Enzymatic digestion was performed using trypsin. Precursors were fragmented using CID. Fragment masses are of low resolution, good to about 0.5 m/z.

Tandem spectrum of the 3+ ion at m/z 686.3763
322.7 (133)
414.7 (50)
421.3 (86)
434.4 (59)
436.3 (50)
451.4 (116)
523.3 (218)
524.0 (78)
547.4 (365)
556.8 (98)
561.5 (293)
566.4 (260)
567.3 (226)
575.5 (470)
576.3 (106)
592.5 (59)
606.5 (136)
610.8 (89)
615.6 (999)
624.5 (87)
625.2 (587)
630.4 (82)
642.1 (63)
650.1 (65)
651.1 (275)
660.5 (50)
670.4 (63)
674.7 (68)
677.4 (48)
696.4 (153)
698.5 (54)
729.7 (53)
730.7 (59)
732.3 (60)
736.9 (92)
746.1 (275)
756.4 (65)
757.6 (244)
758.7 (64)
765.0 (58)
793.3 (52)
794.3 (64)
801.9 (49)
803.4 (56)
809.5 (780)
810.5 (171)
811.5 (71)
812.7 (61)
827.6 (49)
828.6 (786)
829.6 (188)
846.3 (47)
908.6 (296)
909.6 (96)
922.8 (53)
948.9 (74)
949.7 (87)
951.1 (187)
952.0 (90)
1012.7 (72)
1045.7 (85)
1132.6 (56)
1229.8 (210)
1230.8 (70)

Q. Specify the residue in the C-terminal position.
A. R = arginine.

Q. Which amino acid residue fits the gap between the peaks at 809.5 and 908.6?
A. Observed 99.1, residue mass 99.1, matched to valine (V).

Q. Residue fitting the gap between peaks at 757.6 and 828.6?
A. It works out to 71.0, which fits alanine (A) (residue mass 71.0).

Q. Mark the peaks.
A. 615.6: y11^2+, 828.6: b5, 809.5: y7, 625.2: b9^2+, 575.5: b8^2+, 547.4: b2, 908.6: y8, 651.1: y12^2+, 746.1: b11^2+, 566.4: b8-H2O^2+, 757.6: b4, 567.3: y5, 523.3: y9^2+, 1229.8: y11, 829.6: b5 M+1, 810.5: y7 M+1, 696.4: y6, 606.5: y11-H2O^2+, 909.6: y8 M+1, 736.9: b11-H2O^2+, 1045.7: y9, 1012.7: b7, 758.7: b4 M+1, 434.4: b1, 1132.6: y10, 698.5: y13-H2O^2+, 436.3: y4

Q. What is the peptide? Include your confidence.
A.
#1 (+304.21)-ELPIAPSHVIEMSSSR (99%)

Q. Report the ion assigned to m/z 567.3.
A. Peak at m/z 567.3, assigned y5: the last 5 residues (MSSSR), charge 1+.

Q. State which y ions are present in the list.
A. y4, y5, y6, y7, y8, y9, y10, y11 and y12.